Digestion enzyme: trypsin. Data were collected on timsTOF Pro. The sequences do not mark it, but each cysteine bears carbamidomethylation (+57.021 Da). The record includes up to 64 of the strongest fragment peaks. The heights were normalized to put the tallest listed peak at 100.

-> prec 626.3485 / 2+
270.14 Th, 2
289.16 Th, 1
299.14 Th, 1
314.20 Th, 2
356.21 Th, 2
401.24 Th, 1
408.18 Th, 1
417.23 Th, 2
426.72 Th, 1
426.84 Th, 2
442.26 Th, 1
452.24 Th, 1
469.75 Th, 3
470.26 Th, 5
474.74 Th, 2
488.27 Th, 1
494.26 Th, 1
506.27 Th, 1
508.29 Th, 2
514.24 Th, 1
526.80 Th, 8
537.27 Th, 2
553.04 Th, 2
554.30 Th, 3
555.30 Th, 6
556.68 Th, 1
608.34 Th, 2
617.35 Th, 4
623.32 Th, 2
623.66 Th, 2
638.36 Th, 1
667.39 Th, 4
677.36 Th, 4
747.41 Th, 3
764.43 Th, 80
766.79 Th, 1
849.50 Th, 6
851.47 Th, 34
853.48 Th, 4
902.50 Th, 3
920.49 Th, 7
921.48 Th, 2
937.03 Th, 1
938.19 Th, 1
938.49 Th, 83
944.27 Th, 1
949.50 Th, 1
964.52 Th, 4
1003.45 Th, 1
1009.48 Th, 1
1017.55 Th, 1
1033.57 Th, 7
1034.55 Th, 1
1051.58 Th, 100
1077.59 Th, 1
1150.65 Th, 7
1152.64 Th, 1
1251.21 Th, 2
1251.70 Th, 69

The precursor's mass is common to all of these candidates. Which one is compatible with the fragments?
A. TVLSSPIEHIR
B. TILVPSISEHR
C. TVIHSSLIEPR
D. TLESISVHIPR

Final answer: A, TVLSSPIEHIR.

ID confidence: high
Fragment ions: 314.20 (b3) | 401.24 (b4) | 417.23 (y7-H2O++) | 469.75 (y8++) | 470.26 (b5-H2O) | 488.27 (b5) | 537.27 (y4-NH3) | 554.30 (y4) | 617.35 (parent-H2O++) | 667.39 (y5) | 747.41 (y6-NH3) | 764.43 (y6) | 851.47 (y7) | 920.49 (y8-H2O) | 921.48 (y8-NH3) | 938.49 (y8) | 964.52 (b9) | 1033.57 (y9-H2O) | 1034.55 (y9-NH3) | 1051.58 (y9) | 1077.59 (b10) | 1150.65 (y10) | 1251.70 (parent)